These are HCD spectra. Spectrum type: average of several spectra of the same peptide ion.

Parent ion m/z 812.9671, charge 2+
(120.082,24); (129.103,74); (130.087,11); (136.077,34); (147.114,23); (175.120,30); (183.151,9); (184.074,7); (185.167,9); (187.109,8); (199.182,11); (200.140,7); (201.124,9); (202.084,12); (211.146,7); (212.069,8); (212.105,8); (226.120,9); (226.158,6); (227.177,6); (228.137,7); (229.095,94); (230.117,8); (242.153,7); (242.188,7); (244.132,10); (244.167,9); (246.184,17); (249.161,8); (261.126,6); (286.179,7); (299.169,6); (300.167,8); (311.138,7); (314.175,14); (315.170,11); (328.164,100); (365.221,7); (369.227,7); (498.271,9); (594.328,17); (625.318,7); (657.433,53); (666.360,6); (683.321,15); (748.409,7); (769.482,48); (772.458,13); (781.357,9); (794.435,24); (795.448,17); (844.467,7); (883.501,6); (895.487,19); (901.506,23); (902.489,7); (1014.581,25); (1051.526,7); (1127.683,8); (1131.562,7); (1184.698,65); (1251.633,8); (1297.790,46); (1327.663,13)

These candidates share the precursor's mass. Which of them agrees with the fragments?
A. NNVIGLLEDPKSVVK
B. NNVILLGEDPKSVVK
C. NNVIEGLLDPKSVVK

A

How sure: near certain, 99%
What each peak is:
- 129.103: y1-H2O
- 130.087: y1-NH3
- 147.114: y1
- 187.109: int(SV)
- 199.182: int(LL-CO)
- 212.069: b2-NH3
- 226.158: int(PK)
- 227.177: int(LL)
- 229.095: b2
- 246.184: y2
- 286.179: int(SVV)
- 300.167: a3
- 311.138: b3-NH3
- 328.164: b3
- 498.271: b5
- 594.328: b6-NH3
- 657.433: y6
- 772.458: y7
- 883.501: y8-H2O
- 901.506: y8
- 1014.581: y9
- 1127.683: y10
- 1184.698: y11
- 1297.790: y12